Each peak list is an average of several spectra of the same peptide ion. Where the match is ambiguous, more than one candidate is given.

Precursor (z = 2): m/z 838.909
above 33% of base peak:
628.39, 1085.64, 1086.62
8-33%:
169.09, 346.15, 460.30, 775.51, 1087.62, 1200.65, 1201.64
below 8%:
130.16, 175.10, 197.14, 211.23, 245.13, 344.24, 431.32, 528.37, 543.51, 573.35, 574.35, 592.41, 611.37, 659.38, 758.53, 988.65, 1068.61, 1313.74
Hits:
- DFTLDPVNFPAGPMR, probability 0.99
Modified residues: none
Explained intensity: 85%
Order not fixed by the main ion series: D1-T3, V7-N8, P10-A11, G12-M14
Matched peaks:
  175.10 y1
  460.30 y4
  628.39 y6
  775.51 y7
  988.65 y9
  1085.64 y10
  543.51 y10++
  1200.65 y11
  1313.74 y12
  592.41 b5
  611.37 y6-NH3
  758.53 y7-NH3
  1068.61 y10-NH3
  245.13 b2-H2O
  346.15 b3-H2O
  574.35 b5-H2O
  1086.62 y10 13C
  1201.64 y11 13C

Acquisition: Organism: Zea mays. Frag. method: HCD. Fragments were measured at unit resolution, so match them within 0.5 m/z.